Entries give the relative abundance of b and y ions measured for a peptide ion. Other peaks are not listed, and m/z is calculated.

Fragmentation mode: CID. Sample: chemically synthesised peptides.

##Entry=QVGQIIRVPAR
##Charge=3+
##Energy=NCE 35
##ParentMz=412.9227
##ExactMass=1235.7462
MZ | norm. int. | annotation
:-: | :-: | :-:
172.108 | 3 | y3²⁺
175.119 | 7 | y1
221.642 | 1 | y4²⁺
228.134 | 6 | b2
246.156 | 2 | y2
285.156 | 7 | b3
299.693 | 34 | y5²⁺
343.209 | 35 | y3
356.235 | 59 | y6²⁺
398.245 | 2 | b7²⁺
412.777 | 5 | y7²⁺
413.214 | 4 | b4
442.277 | 10 | y4
447.780 | 1 | b8²⁺
476.806 | 4 | y8²⁺
505.317 | 100 | y9²⁺
526.298 | 1 | b5
531.825 | 2 | b10²⁺
554.851 | 6 | y10²⁺
598.378 | 1 | y5
639.382 | 1 | b6
711.462 | 1 | y6
824.547 | 1 | y7
894.552 | 1 | b8
1009.627 | 1 | y9
//

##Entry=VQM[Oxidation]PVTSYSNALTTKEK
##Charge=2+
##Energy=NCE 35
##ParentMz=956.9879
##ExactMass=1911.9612
MZ | norm. int. | annotation
:-: | :-: | :-:
276.155 | 7 | y2
375.170 | 11 | b3
404.250 | 4 | y3
472.222 | 5 | b4
496.275 | 9 | y9²⁺
505.298 | 14 | y4
571.291 | 6 | b5
606.346 | 19 | y5
671.846 | 3 | y12²⁺
672.339 | 1 | b6
719.430 | 13 | y6
721.380 | 16 | y13²⁺
759.371 | 12 | b7
769.907 | 32 | y14²⁺
790.467 | 17 | y7
819.414 | 8 | b15²⁺
843.424 | 77 | y15²⁺
883.935 | 48 | b16²⁺
904.510 | 33 | y8
907.454 | 31 | y16²⁺
922.434 | 77 | b8
991.542 | 27 | y9
1009.466 | 5 | b9
1123.509 | 6 | b10
1154.605 | 14 | y10
1194.546 | 5 | b11
1241.637 | 21 | y11
1307.630 | 18 | b12
1342.685 | 32 | y12
1538.806 | 100 | y14
1637.820 | 12 | b15
1685.841 | 8 | y15
1766.863 | 3 | b16
//

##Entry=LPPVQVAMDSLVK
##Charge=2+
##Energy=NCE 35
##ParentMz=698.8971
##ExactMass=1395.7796
MZ | norm. int. | annotation
:-: | :-: | :-:
211.144 | 2 | b2
246.181 | 1 | y2
308.197 | 1 | b3
359.265 | 1 | y3
382.205 | 1 | y7²⁺
407.265 | 3 | b4
446.297 | 6 | y4
495.768 | 1 | y9²⁺
535.324 | 5 | b5
545.302 | 1 | y10²⁺
561.324 | 3 | y5
593.829 | 24 | y11²⁺
634.392 | 8 | b6
642.355 | 100 | y12²⁺
692.365 | 4 | y6
705.429 | 1 | b7
763.402 | 13 | y7
836.470 | 2 | b8
862.470 | 10 | y8
951.497 | 4 | b9
990.529 | 13 | y9
1038.529 | 1 | b10
1089.597 | 2 | y10
1151.613 | 2 | b11
1186.650 | 57 | y11
1250.681 | 4 | b12
1283.703 | 1 | y12
//

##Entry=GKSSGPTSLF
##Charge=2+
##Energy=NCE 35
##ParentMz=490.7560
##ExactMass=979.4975
MZ | norm. int. | annotation
:-: | :-: | :-:
166.086 | 52 | y1
186.124 | 13 | b2
209.108 | 1 | b5²⁺
273.156 | 1 | b3
279.170 | 9 | y2
308.158 | 5 | b7²⁺
351.674 | 5 | b8²⁺
360.188 | 6 | b4
366.202 | 4 | y3
417.209 | 22 | b5
462.245 | 100 | y9²⁺
467.250 | 18 | y4
514.262 | 2 | b6
564.303 | 3 | y5
615.310 | 62 | b7
621.324 | 2 | y6
702.342 | 15 | b8
708.356 | 3 | y7
795.388 | 42 | y8
815.426 | 38 | b9
923.483 | 1 | y9
//

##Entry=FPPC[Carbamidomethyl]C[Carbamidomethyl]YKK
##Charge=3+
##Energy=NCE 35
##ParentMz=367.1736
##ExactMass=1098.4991
MZ | norm. int. | annotation
:-: | :-: | :-:
138.108 | 1 | y2²⁺
147.113 | 1 | y1
219.639 | 1 | y3²⁺
245.128 | 10 | b2
275.208 | 1 | y2
299.655 | 1 | y4²⁺
342.181 | 1 | b3
379.670 | 1 | y5²⁺
428.196 | 100 | y6²⁺
438.271 | 1 | y3
476.723 | 24 | y7²⁺
477.204 | 14 | b7²⁺
502.212 | 1 | b4
598.302 | 1 | y4
662.242 | 1 | b5
758.332 | 1 | y5
825.306 | 1 | b6
855.385 | 1 | y6
953.401 | 1 | b7
//

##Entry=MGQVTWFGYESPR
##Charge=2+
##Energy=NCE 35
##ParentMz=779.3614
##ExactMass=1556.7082
MZ | norm. int. | annotation
:-: | :-: | :-:
272.172 | 10 | y2
317.128 | 16 | b3
359.204 | 28 | y3
416.196 | 17 | b4
428.203 | 1 | y7²⁺
488.246 | 19 | y4
517.244 | 13 | b5
521.243 | 1 | y8²⁺
571.767 | 1 | y9²⁺
621.301 | 1 | y10²⁺
651.310 | 19 | y5
685.330 | 30 | y11²⁺
703.323 | 28 | b6
708.331 | 79 | y6
713.841 | 5 | y12²⁺
850.392 | 29 | b7
855.400 | 97 | y7
907.413 | 10 | b8
1041.479 | 78 | y8
1070.476 | 12 | b9
1142.526 | 100 | y9
1199.519 | 26 | b10
1241.595 | 20 | y10
1286.551 | 16 | b11
1369.654 | 1 | y11
1383.604 | 1 | b12
1426.675 | 1 | y12
//

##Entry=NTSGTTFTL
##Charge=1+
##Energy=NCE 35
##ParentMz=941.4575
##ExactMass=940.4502
MZ | norm. int. | annotation
:-: | :-: | :-:
303.130 | 1 | b3
360.151 | 1 | b4
380.218 | 3 | y3
461.199 | 12 | b5
481.266 | 8 | y4
562.247 | 19 | b6
582.313 | 9 | y5
639.335 | 24 | y6
709.315 | 93 | b7
726.367 | 58 | y7
810.363 | 100 | b8
827.415 | 20 | y8
//

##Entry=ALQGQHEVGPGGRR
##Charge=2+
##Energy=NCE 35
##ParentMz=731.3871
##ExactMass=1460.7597
MZ | norm. int. | annotation
:-: | :-: | :-:
313.187 | 2 | b3
331.220 | 2 | y2
370.208 | 4 | b4
388.242 | 4 | y3
414.228 | 2 | y8²⁺
432.222 | 1 | b8²⁺
445.263 | 3 | y4
460.733 | 2 | b9²⁺
482.757 | 16 | y9²⁺
498.267 | 5 | b5
509.259 | 1 | b10²⁺
537.770 | 6 | b11²⁺
542.316 | 16 | y5
546.786 | 14 | y10²⁺
566.281 | 4 | b12²⁺
599.337 | 21 | y6
635.326 | 45 | b6
639.327 | 13 | y12²⁺
644.331 | 18 | b13²⁺
695.869 | 12 | y13²⁺
698.406 | 100 | y7
764.369 | 100 | b7
827.448 | 11 | y8
863.437 | 65 | b8
920.458 | 24 | b9
964.507 | 6 | y9
1017.511 | 2 | b10
1074.533 | 11 | b11
1092.566 | 1 | y10
1131.554 | 8 | b12
1149.587 | 5 | y11
1287.655 | 70 | b13
//

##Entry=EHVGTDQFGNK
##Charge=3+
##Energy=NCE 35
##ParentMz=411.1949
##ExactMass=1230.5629
MZ | norm. int. | annotation
:-: | :-: | :-:
131.081 | 1 | y2²⁺
134.058 | 1 | b2²⁺
147.113 | 7 | y1
212.103 | 3 | b4²⁺
233.126 | 10 | y4²⁺
261.156 | 4 | y2
267.109 | 2 | b2
297.156 | 18 | y5²⁺
318.177 | 41 | y3
320.140 | 17 | b6²⁺
354.669 | 19 | y6²⁺
366.177 | 34 | b3
384.170 | 50 | b7²⁺
405.193 | 100 | y7²⁺
423.199 | 4 | b4
433.704 | 1 | y8²⁺
457.704 | 27 | b8²⁺
465.246 | 39 | y4
483.238 | 5 | y9²⁺
486.215 | 18 | b9²⁺
524.246 | 24 | b5
543.236 | 8 | b10²⁺
551.767 | 12 | y10²⁺
593.304 | 8 | y5
639.273 | 10 | b6
708.331 | 4 | y6
767.332 | 3 | b7
866.400 | 1 | y8
//

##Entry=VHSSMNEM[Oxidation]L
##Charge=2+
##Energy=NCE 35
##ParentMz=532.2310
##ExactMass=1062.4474
MZ | norm. int. | annotation
:-: | :-: | :-:
237.135 | 6 | b2
279.137 | 16 | y2
324.167 | 2 | b3
328.645 | 1 | b6²⁺
393.166 | 4 | b7²⁺
408.180 | 7 | y3
411.199 | 4 | b4
466.684 | 100 | b8²⁺
482.697 | 3 | y8²⁺
542.239 | 12 | b5
653.263 | 1 | y5
656.282 | 18 | b6
740.295 | 1 | y6
785.325 | 28 | b7
827.327 | 4 | y7
932.360 | 18 | b8
964.386 | 1 | y8
//

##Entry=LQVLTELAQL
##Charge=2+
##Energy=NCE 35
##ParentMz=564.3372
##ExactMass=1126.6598
MZ | norm. int. | annotation
:-: | :-: | :-:
242.150 | 17 | b2
260.160 | 13 | y2
331.198 | 13 | y3
341.218 | 8 | b3
444.282 | 20 | y4
454.302 | 21 | b4
555.350 | 100 | b5
573.324 | 17 | y5
674.372 | 14 | y6
684.393 | 26 | b6
787.456 | 6 | y7
797.477 | 23 | b7
868.514 | 22 | b8
886.524 | 11 | y8
996.572 | 15 | b9
1014.583 | 1 | y9
//

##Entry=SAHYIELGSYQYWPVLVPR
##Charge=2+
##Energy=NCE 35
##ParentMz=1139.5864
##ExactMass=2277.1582
MZ | norm. int. | annotation
:-: | :-: | :-:
371.240 | 11 | y3
459.199 | 11 | b4
484.324 | 8 | y4
561.267 | 1 | b10²⁺
572.283 | 13 | b5
579.327 | 1 | y9²⁺
583.393 | 3 | y5
625.296 | 2 | b11²⁺
680.445 | 100 | y6
701.325 | 23 | b6
704.375 | 1 | y11²⁺
789.427 | 1 | y13²⁺
799.867 | 1 | b13²⁺
814.409 | 37 | b7
848.394 | 1 | b14²⁺
866.525 | 58 | y7
871.431 | 24 | b8
910.491 | 2 | y15²⁺
954.470 | 2 | b16²⁺
958.463 | 16 | b9
1029.588 | 30 | y8
1052.531 | 3 | b18²⁺
1060.552 | 18 | y17²⁺
1121.526 | 38 | b10
1157.647 | 31 | y9
1249.585 | 20 | b11
1320.710 | 19 | y10
1407.742 | 24 | y11
1412.648 | 36 | b12
1464.763 | 62 | y12
1577.848 | 25 | y13
1598.727 | 74 | b13
1695.780 | 2 | b14
1706.890 | 17 | y14
1794.849 | 7 | b15
1819.974 | 12 | y15
1907.933 | 13 | b16
1983.037 | 6 | y16
//